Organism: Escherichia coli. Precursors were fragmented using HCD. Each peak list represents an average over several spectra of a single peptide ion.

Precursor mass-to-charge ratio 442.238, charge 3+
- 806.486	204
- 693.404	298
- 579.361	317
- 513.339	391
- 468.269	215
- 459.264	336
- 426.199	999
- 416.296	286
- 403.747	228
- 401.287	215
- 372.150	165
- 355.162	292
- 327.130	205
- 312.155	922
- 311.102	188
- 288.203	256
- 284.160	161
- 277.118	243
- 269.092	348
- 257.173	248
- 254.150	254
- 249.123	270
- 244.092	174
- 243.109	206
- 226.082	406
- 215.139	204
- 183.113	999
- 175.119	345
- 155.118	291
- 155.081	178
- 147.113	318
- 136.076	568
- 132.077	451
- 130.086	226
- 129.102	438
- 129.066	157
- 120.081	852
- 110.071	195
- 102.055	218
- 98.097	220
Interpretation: NQFELNYLRK
Assignment confidence: 0.99
Share of listed intensity explained: 38% | Cleavages seen: 7 of 9 | Protein: Transcriptional regulatory protein GlrR (glrR, P0AFU4) | Residues whose order the peaks leave open: N1-Q2, L8-R9
Fragment annotation: 102.055 [imm E]; 120.081 [imm F]; 129.102 [y1-H2O+]; 130.086 [y1-NH3+]; 136.076 [imm Y]; 147.113 [y1+]; 226.082 [b2-NH3+]; 243.109 [b2+]; 403.747 [y6++]; 416.296 [y3+]; 459.264 [y7-H2O++]; 468.269 [y7++]; 579.361 [y4+]; 693.404 [y5+]; 806.486 [y6+]